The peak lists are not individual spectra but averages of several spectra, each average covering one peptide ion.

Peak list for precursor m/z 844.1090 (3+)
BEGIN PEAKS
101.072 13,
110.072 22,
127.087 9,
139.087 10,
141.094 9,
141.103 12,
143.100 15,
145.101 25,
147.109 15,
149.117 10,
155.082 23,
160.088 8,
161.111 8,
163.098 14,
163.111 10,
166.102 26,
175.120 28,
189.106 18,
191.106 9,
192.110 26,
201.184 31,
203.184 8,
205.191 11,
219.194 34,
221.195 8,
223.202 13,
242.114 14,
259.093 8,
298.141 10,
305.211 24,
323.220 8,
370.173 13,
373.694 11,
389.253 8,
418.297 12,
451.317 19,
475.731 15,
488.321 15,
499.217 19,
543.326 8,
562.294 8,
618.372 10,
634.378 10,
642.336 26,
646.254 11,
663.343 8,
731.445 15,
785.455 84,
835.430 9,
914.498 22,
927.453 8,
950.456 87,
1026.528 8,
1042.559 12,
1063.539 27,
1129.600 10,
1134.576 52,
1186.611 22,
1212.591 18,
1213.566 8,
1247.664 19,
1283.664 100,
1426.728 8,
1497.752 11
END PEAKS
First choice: (+304.21)-PC(+57.02)TTADLALPGSQEPAEVTLR
How sure: confident, 99%
Mods: an iTRAQ 8-plex tag on the N-terminus and carbamidomethylation on C2; Calculated monoisotopic mass: 2529.3052 Da; Share of listed intensity explained: 55%; Bond coverage: 14 of 20; Protein match: Anaerobic glycerol-3-phosphate dehydrogenase subunit A (glpA, P0A9C0); Position in protein: 378-398; Protein's organism: Escherichia coli; Residues whose order the peaks leave open: P1-C2, T4-A5, G11-S12, P15-E17, T19-L20
Ion assignments: 101.072 is immonium Q | 127.087 is internal PG-CO | 155.082 is internal PG | 175.120 is y1 | 242.114 is internal PGS | 298.141 is internal EPA | 305.211 is intact tag | 370.173 is internal PGSQ | 389.253 is y3 | 488.321 is y4 | 499.217 is internal PGSQE | 562.294 is b2 | 642.336 is y12 2+ | 663.343 is b3 | 785.455 is y7 | 835.430 is b5 | 914.498 is y8 | 950.456 is b6 | 1042.559 is y9 | 1063.539 is b7 | 1134.576 is b8 | 1186.611 is y11 | 1247.664 is b9 | 1283.664 is y12

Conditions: The sample was obtained from Escherichia coli. Fragmented using HCD.